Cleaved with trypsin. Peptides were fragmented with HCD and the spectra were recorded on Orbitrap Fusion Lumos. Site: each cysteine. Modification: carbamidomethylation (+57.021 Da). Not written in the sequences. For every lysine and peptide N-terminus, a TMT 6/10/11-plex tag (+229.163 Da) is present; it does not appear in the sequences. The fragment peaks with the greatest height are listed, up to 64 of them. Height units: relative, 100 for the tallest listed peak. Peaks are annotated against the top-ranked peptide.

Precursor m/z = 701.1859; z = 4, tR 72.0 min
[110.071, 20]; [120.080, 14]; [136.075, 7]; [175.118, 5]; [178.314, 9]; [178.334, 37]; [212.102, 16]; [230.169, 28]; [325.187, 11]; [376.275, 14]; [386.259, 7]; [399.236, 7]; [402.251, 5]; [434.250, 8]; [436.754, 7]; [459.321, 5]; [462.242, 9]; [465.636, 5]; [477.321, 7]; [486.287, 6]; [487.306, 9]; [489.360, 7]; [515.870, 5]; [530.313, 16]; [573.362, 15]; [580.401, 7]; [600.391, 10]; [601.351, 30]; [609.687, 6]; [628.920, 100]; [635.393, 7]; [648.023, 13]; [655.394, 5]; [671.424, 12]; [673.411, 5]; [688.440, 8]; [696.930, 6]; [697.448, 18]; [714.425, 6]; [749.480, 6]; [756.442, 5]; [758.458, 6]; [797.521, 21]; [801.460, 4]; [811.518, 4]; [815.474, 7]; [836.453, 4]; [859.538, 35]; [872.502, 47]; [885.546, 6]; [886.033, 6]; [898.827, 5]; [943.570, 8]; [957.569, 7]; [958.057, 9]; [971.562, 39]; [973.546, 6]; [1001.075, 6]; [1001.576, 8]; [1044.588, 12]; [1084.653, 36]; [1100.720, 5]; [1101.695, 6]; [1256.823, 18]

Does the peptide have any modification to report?
No reportable modification.

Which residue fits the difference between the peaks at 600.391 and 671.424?
They sit 71.033 apart, and that matches alanine (A) (residue mass 71.037).

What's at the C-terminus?
Lysine, symbol K.

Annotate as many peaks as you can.
376.28 = y1 +K; 515.87 = y5^2+; 1256.82 = y7 +PE; 628.92 = y7^2+; 697.45 = y8^2+ +H; 859.54 = y11^2+ +PNI; 573.36 = y11^3+; 386.26 = b2 +GV; 487.31 = b3 +T; 600.39 = b4 +I; 671.42 = b5 +A; 758.46 = b6 +S; 815.47 = b7 +G; 872.50 = b8 +G; 971.56 = b9 +V; 1084.65 = b10 +L; 688.44 = y8-H2O^2+; 943.57 = a9; 696.93 = prec-NH3^4+; 212.10 = int(PN); 325.19 = int(LPN); 462.24 = int(PNIH); 110.07 = immonium H; 230.17 = tag ion

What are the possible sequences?
  GVTIASGGVLPNIHPELLAKK | secure, 99%
Probably mixed in: TAQALSSGSGSQETKIPISLVLR [z=4] - 175.12 = y1; 402.25 = b2; 530.31 = b3; 601.35 = b4; 797.52 = y7; 801.46 = b6